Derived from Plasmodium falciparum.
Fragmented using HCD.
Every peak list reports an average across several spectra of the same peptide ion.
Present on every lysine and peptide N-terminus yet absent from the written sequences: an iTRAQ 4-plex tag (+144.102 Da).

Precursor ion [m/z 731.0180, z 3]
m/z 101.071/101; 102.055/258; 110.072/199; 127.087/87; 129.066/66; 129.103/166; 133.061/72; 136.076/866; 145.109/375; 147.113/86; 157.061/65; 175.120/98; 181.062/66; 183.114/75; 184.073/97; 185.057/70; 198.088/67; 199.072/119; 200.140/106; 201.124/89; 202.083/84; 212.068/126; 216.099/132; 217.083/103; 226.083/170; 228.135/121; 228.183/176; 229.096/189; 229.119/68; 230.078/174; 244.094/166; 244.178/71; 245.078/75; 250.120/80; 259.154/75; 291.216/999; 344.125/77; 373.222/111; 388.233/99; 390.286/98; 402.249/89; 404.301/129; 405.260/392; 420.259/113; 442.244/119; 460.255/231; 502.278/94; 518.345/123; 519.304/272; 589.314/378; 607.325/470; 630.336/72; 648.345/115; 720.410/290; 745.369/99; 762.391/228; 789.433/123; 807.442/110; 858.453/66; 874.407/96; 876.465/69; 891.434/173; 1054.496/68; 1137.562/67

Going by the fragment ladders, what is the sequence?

The precursor, m/z 731.0180 with charge state 3+, has neutral mass 2190.032 Da.

With water plus a proton (19.018) as the starting point, the y ladder from the C-terminus reads:
y1 291.216: +272.198 = K(+144.10)
y2 405.260: +114.044 = N
y3 519.304: +114.044 = N
y4 648.345: +129.041 = E
y5 762.391: +114.046 = N
y6 891.434: +129.043 = E
y7 1054.496: +163.062 = Y
MH+ minus the last y ion: 1136.54 = an unassigned stretch

b series, read from the N-terminus, starting from a proton (1.007):
b1 244.178: +243.171 = V with the terminal +144.10
b2 373.222: +129.044 = E
b3 460.255: +87.033 = S
b4 607.325: +147.070 = F
b5 720.410: +113.085 = L/I
b6 807.442: +87.032 = S
b? 1137.562: +330.120 = an unassigned stretch

That gives VESFLS<gap 330.120>YENENNK; these steps do not settle the rest. Mass does not tell L from I, so L stands for either.

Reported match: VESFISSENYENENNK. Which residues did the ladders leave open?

Gap 330.120 -> SEN (330.118)
Its calculated mass is 2190.032 Da, and the precursor gives 2190.032.

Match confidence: 99%
Fragment matches:
- 291.22: y_1
- 136.08: immonium Y
- 607.33: b_4
- 405.26: y_2
- 589.31: b_4-H2O
- 145.11: intact tag
- 720.41: b_5
- 519.30: y_3
- 102.06: immonium E
- 460.26: b_3
- 762.39: y_5
- 229.10: int NN
- 891.43: y_6
- 226.08: int EN-H2O
- 244.09: int EN
- 216.10: int EN-CO
- 789.43: b_6-H2O
- 442.24: b_3-H2O
- 199.07: int ES-H2O
- 648.35: y_4
- 373.22: b_2
- 807.44: b_6
- 217.08: int ES
- 388.23: y_2-NH3
- 745.37: y_5-NH3
- 874.41: y_6-NH3
- 502.28: y_3-NH3
- 201.12: int IS
- 183.11: int IS-H2O
- 630.34: y_4-H2O
- 244.18: b_1
- 876.47: b_7-H2O
- 1054.50: y_7
- 1137.56: b_9